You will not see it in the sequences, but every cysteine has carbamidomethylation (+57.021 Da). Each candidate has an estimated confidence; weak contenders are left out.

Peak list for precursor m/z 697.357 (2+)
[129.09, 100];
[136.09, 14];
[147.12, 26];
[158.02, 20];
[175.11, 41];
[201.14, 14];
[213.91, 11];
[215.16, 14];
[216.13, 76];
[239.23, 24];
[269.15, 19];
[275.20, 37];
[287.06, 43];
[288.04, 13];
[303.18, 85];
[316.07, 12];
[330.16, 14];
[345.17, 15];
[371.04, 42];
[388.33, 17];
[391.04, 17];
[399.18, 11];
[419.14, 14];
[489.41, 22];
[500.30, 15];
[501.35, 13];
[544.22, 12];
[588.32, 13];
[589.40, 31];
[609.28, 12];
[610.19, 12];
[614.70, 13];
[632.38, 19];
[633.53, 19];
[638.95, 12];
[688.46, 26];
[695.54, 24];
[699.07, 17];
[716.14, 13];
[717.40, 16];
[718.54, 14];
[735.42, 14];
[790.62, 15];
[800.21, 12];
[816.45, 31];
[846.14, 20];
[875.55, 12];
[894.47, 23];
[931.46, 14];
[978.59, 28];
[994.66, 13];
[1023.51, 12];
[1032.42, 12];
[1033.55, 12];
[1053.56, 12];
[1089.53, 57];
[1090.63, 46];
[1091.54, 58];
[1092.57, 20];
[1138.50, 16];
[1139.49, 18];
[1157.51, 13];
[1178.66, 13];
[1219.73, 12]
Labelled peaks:
m/z 303.18: y3
m/z 894.47: y8
m/z 1023.51: y9
m/z 1091.54: b9
Putative peptide: VRDEYVLTDAGR - 0.90
Modified residues: none
Molecular formula: C59H96N18O21
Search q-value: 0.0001
Residues whose order the peaks leave open: V1-D3, Y5-D9, A10-R12

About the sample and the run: The sample material stems from Mycolicibacterium smegmatis. Digestion enzyme: trypsin. Which instrument? Orbitrap Fusion.